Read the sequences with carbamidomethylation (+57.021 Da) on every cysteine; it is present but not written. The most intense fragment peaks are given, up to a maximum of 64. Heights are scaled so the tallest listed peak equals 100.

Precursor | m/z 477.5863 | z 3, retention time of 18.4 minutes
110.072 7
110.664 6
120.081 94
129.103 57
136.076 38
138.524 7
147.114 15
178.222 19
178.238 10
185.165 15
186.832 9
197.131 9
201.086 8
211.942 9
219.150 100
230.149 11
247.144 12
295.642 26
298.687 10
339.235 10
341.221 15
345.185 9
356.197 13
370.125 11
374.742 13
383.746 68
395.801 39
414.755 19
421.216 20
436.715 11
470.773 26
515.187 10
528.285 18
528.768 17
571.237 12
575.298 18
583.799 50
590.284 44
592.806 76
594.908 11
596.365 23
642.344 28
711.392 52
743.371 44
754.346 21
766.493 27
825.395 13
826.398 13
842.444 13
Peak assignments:
m/z 110.072: Imm-H
m/z 120.081: Imm-F
m/z 129.103: y1-18
m/z 147.114: y1
m/z 219.150: a2
m/z 230.149: TK internal
m/z 247.144: b2
m/z 298.687: y5^2+
m/z 356.197: y6^2+
m/z 470.773: y8^2+
m/z 528.285: y9^2+
m/z 583.799: y10-18^2+
m/z 592.806: y10^2+
m/z 596.365: y5
m/z 642.344: y11^2+
m/z 711.392: y6
Best candidate: FVEDTKN(deam)GVHRK - firm
Formula: C62H99N19O20 | Matched intensity: 49% | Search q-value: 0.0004 | Measured neutral mass: 1429.737 Da

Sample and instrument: Digestion: trypsin. Instrument = Orbitrap Fusion Lumos; fragmentation = HCD.